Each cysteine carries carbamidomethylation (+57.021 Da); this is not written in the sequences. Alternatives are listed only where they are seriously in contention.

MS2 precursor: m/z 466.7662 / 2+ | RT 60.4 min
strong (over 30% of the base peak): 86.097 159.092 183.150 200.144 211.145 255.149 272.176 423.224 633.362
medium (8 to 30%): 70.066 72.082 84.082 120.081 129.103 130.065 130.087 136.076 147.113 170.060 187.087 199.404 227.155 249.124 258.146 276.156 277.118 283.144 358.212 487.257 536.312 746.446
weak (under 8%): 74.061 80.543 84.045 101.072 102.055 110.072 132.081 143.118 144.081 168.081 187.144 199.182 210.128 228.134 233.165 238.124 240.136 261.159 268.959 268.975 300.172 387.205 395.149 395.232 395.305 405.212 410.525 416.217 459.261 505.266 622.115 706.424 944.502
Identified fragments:
147.113 → y1
276.156 → y2
423.224 → y3
536.312 → y4
633.362 → y5
746.446 → y6
300.172 → b2
129.103 → y1-H2O
130.087 → y1-NH3
258.146 → y2-H2O
405.212 → y3-H2O
272.176 → a2
183.150 → int LP-CO
211.145 → int LP
233.165 → int IF-CO
249.124 → int FE-CO
261.159 → int IF
277.118 → int FE
358.212 → int PIF
487.257 → int PIFE
70.066 → P immonium
84.045 → E-H2O immonium
84.082 → K-NH3 immonium
86.097 → L/I immonium
102.055 → E immonium
120.081 → F immonium
159.092 → W immonium
Top hit: WLPIFEK
Confidence in the match: 99%
Other possibilities: none found
Molecular formula: C48H69N9O10
Error: +1.2 ppm
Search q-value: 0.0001
Observed mass: 931.518 Da
Order taken from the database: none

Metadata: Conditions of this sample: organism: Treponema phagedenis; material: cell pellet. Peptides were generated by digestion with trypsin. Data were collected on Q Exactive.